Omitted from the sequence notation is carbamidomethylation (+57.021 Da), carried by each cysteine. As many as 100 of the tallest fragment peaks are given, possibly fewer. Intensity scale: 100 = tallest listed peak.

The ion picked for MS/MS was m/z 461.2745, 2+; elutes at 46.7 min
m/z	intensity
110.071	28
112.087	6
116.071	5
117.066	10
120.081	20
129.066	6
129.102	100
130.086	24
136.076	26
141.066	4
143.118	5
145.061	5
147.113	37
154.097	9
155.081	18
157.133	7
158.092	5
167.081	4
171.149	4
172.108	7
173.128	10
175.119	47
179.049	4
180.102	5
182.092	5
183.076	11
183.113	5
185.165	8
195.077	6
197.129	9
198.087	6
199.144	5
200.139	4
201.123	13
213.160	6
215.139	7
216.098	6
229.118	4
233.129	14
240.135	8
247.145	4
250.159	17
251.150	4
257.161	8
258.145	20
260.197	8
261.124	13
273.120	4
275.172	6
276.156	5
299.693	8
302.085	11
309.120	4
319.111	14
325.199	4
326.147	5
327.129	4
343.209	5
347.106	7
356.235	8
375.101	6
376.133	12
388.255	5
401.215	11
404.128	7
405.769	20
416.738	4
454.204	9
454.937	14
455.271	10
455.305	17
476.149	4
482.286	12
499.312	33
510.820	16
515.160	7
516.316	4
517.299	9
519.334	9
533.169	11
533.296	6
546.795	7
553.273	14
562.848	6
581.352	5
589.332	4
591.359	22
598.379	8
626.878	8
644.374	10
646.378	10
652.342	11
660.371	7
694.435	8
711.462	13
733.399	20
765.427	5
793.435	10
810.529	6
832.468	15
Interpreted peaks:
mz,ion
147.113,y1+
276.156,y2+
533.296,y5+
646.378,y6+
129.102,y1-H2O+
130.086,y1-NH3+
258.145,y2-H2O+
120.081,imm. F
What it could be:
1. KFLSGLEK (high)
Modifications: none; Theoretical neutral mass: 920.5331 Da; Precursor error: +1.4 ppm; Matched intensity: 20%; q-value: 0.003
Likely co-fragmented peptide: QAGSQVVLVPARR (3+, m/z 460.94): y1+ 175.119, y4+ 499.312, y5+ 598.379, y6+ 711.462, y7+ 810.529

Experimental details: For digestion, trypsin was used. Instrument used: Orbitrap Exploris 480. Fragmentation used: HCD.